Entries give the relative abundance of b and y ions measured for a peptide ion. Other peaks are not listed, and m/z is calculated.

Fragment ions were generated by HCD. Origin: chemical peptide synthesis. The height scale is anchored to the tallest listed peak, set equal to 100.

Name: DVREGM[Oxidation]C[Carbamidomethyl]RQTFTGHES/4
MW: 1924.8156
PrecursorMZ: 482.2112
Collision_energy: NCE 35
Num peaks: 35
106.050 33 y(1)
186.106 2 b(3)++
215.103 11 b(2)
235.092 2 y(2)
250.627 2 b(4)++
265.614 10 y(5)++
279.138 4 b(5)++
339.148 3 y(6)++
340.816 2 b(8)+++
352.655 5 b(6)++
354.837 1 y(9)+++
371.204 7 b(3)
372.151 42 y(3)
383.503 4 b(9)+++
408.181 3 y(10)+++
417.185 11 b(10)+++
429.173 41 y(4)
453.701 12 y(8)++
466.208 3 b(11)+++
499.891 3 b(12)+++
500.246 8 b(4)
510.721 26 b(8)++
530.221 100 y(5)
531.752 2 y(9)++
557.268 26 b(5)
571.247 24 y(14)+++
574.750 35 b(9)++
604.270 6 y(15)+++
607.598 2 b(15)+++
611.767 27 y(10)++
625.274 67 b(10)++
677.289 12 y(6)
698.808 8 b(11)++
704.303 3 b(6)
778.337 3 y(7)

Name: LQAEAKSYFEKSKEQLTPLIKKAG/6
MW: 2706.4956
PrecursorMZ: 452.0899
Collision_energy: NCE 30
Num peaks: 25
147.076 5 y(2)
202.137 3 y(4)++
242.150 33 b(2)
258.679 8 y(5)++
275.171 54 y(3)
313.187 7 b(3)
315.221 3 y(6)++
363.747 100 y(7)++
403.266 82 y(4)
414.271 23 y(8)++
470.813 5 y(9)++
471.621 9 y(13)+++
514.319 9 y(14)+++
516.350 40 y(5)
547.282 8 b(14)+++
557.333 10 y(15)+++
584.288 14 b(10)++
599.364 6 y(11)++
606.356 17 y(16)+++
641.362 4 b(6)
689.721 9 y(18)+++
706.927 7 y(13)++
726.487 75 y(7)
732.419 9 y(19)+++
827.535 9 y(8)

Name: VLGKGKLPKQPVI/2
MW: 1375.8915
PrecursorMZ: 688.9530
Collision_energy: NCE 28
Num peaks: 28
132.102 1 y(1)
213.160 11 b(2)
231.170 5 y(2)
270.181 3 b(3)
328.223 79 y(3)
398.276 8 b(4)
455.298 4 b(5)
456.282 9 y(4)
461.316 2 b(9)++
525.345 22 b(10)++
554.366 7 y(10)++
573.872 24 b(11)++
582.877 34 y(11)++
583.393 25 b(6)
584.377 4 y(5)
623.406 100 b(12)++
639.419 16 y(12)++
681.429 36 y(6)
696.477 36 b(7)
793.529 1 b(8)
794.513 11 y(7)
921.624 9 b(9)
922.608 7 y(8)
979.630 23 y(9)
1049.683 47 b(10)
1107.725 1 y(10)
1146.736 1 b(11)
1164.746 12 y(11)

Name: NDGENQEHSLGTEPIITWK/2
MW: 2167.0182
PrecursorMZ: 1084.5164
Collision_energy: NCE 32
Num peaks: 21
147.113 29 y(1)
230.077 19 b(2)
333.192 73 y(2)
434.240 100 y(3)
530.184 11 b(5)
547.324 41 y(4)
658.243 11 b(6)
754.816 18 b(14)++
757.461 57 y(6)
876.949 13 y(15)++
924.344 22 b(8)
1011.376 16 b(9)
1044.572 35 y(9)
1124.460 16 b(10)
1157.656 21 y(10)
1181.482 12 b(11)
1244.688 21 y(11)
1381.747 20 y(12)
1411.572 53 b(13)
1621.709 18 b(15)
1734.793 13 b(16)